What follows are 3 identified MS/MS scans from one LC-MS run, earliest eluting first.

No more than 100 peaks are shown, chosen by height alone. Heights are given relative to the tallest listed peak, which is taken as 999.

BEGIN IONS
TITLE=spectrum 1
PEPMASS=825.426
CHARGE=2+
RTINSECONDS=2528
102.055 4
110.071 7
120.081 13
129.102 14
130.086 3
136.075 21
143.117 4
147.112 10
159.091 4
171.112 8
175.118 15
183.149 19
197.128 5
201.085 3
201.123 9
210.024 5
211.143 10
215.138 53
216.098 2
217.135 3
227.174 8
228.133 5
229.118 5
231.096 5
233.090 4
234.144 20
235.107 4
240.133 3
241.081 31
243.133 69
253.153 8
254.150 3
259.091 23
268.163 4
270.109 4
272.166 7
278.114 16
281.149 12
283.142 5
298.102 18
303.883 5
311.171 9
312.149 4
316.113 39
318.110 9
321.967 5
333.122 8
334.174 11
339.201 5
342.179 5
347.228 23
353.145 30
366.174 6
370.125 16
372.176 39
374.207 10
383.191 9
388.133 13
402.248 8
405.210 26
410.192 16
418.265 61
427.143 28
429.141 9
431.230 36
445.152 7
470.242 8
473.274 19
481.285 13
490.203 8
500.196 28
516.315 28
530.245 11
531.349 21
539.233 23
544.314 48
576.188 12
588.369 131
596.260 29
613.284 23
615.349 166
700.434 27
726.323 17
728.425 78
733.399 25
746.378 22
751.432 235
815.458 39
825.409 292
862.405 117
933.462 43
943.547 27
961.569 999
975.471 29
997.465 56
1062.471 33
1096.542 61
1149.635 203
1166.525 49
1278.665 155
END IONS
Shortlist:
  IEEEGMPIYGLALSK (confident, 99%)
Matched intensity: 66%
Bond coverage: 11 of 14
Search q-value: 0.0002
Matched peaks:
- y1, 147.112
- y2, 234.144
- y3, 347.228
- y4, 418.265
- y5, 531.349
- y6, 588.369
- y7, 751.432
- y9, 961.569
- y9++, 481.285
- y11, 1149.635
- y12, 1278.665
- b2, 243.133
- b3, 372.176
- b9, 1062.471
- y1-H2O, 129.102
- y1-NH3, 130.086
- a2, 215.138
- internal GL-CO, 143.117
- internal GL, 171.112
- internal PI-CO, 183.149
- internal LS, 201.123
- internal PI, 211.143
- internal EE-CO, 231.096
- internal EE-H2O, 241.081
- internal EE, 259.091
- internal EEG-H2O, 298.102
- internal EEG, 316.113
- internal EGM, 318.110
- internal IYG, 334.174
- internal EEE-H2O, 370.125
- internal PIY, 374.207
- internal EEE, 388.133
- internal YGLA, 405.210
- internal PIYG, 431.230
- internal EEEG, 445.152
- internal PIYGL, 544.314
- internal PIYGLA, 615.349
- imm E, 102.055
- imm Y, 136.075

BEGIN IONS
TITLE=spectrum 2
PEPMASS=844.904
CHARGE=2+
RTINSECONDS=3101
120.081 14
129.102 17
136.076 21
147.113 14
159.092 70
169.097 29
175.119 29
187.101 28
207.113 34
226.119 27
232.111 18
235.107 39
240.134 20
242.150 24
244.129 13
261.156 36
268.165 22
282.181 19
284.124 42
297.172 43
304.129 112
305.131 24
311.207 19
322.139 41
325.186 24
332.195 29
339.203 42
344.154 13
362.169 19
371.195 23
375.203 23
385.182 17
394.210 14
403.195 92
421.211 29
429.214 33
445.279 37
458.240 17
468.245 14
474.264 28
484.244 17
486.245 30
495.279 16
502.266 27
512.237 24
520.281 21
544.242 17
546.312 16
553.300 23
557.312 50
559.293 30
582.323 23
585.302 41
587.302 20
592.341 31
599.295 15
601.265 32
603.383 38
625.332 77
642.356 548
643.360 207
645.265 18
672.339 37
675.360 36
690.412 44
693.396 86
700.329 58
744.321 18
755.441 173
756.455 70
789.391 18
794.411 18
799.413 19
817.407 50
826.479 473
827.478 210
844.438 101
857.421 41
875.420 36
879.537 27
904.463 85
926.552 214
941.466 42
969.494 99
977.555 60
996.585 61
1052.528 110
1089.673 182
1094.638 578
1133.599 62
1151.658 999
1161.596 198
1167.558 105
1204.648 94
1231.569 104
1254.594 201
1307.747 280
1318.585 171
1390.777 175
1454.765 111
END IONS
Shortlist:
  IAWSDM(+15.99)FETFLANK (fairly confident, 90%)
Matched intensity: 12%
Bond coverage: 9 of 13
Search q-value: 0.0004
Matched peaks:
- y1, 147.113
- y2, 261.156
- y3, 332.195
- y4, 445.279
- y5, 592.341
- y6, 693.396
- y8, 969.494
- y10, 1231.569
- y11, 1318.585
- b4, 458.240
- y1-H2O, 129.102
- y2-NH3, 244.129
- y11-CH4SO, 1254.594
- y12-NH3++, 744.321
- imm F, 120.081
- imm W, 159.092

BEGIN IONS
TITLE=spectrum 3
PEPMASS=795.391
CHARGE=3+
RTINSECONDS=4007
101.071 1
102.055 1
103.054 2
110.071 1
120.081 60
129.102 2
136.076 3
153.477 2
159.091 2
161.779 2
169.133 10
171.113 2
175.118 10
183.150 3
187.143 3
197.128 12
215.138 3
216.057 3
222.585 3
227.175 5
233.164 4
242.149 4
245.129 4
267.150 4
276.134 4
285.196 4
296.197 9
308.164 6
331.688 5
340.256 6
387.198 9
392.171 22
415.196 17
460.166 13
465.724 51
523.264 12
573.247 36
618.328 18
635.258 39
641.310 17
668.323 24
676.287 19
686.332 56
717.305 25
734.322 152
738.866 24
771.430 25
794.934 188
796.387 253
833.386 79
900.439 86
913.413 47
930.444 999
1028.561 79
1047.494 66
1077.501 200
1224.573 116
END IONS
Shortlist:
  LTDQDIVDFIFFPVVNEGC(+57.02)R (confident, 99%)
Matched intensity: 74%
Bond coverage: 13 of 19
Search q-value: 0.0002
Matched peaks:
- y1, 175.118
- y3, 392.171
- y5, 635.258
- y6, 734.322
- y7, 833.386
- y8, 930.444
- y8++, 465.724
- y9, 1077.501
- y10, 1224.573
- b2, 215.138
- b5, 573.247
- b6, 686.332
- b8, 900.439
- b9, 1047.494
- y6-NH3, 717.305
- y8-NH3, 913.413
- b2-H2O, 197.128
- b6-H2O, 668.323
- a2, 187.143
- internal FP, 245.129
- internal PVV, 296.197
- internal TDQD, 460.166
- imm Q, 101.071
- imm E, 102.055
- imm F, 120.081

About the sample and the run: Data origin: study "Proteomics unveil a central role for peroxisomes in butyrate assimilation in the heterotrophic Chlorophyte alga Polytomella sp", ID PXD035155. Organism: Polytomella sp. SAG 198.80. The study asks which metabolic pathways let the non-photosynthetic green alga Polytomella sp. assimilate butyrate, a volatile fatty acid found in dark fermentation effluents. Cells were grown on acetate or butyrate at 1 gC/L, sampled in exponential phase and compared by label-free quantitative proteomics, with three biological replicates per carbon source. The sample: strain: SAG 198.80; material: cells; medium: HBP medium with butyrate (1 gC/L); time: exponential growth phase. Proteins were proteolysed with trypsin. The measurements were made on Q Exactive HF.